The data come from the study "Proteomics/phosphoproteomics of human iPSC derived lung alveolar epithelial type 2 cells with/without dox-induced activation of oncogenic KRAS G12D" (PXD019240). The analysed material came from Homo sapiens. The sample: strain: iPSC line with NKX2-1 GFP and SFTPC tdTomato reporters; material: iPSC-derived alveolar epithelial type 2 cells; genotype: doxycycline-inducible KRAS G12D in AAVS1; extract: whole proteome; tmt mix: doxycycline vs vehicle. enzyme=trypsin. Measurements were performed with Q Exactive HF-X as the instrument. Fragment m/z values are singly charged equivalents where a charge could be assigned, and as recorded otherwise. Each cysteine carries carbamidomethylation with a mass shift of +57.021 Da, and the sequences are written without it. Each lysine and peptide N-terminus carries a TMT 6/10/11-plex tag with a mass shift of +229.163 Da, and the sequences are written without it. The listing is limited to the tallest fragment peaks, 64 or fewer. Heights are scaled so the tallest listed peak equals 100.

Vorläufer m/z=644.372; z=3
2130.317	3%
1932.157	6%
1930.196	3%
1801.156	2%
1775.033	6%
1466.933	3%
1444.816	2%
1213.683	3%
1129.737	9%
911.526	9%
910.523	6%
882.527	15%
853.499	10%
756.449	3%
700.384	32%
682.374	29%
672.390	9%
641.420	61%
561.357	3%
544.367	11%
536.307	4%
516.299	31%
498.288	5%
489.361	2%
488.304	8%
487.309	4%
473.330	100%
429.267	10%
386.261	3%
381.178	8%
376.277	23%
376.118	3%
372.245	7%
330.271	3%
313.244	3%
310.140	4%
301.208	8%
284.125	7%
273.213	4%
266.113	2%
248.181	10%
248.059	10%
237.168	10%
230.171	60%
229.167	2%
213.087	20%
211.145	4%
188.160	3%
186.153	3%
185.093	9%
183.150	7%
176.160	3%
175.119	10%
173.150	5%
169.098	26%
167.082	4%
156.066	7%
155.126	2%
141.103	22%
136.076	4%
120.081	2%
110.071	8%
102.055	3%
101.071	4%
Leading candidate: AAGSPSPLPAPDPAPK
How sure: very high, 99%
Next best: none
Mods: only the fixed ones
Formula: C82[13C]8H145N19[15N]2O25
Matched intensity: 78%
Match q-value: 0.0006
From protein: Tether containing UBX domain for GLUT4 (ASPSCR1, Q9BZE9)
Location: 497-512
Species: Homo sapiens
Neutral mass: 1930.094 Da
Matched peaks:
y1 376.277
y2 473.330
y2 2+ 237.168
y3 544.367
y4 641.420
y5 756.449
y6 853.499
b1 301.208
b2 372.245
b3 429.267
b4 516.299
b6 700.384
b8 910.523
b4-H2O 498.288
b6-H2O 682.374
a1 273.213
a4 488.304
a6 672.390
a8 882.527
internal PA-CO 141.103
internal SP-H2O 167.082
internal PA 169.098
internal PL-CO 183.150
internal SP 185.093
internal PL 211.145
internal PD 213.087
internal APD 284.125
internal PDP 310.140
internal PAPD 381.178
tag ion 230.171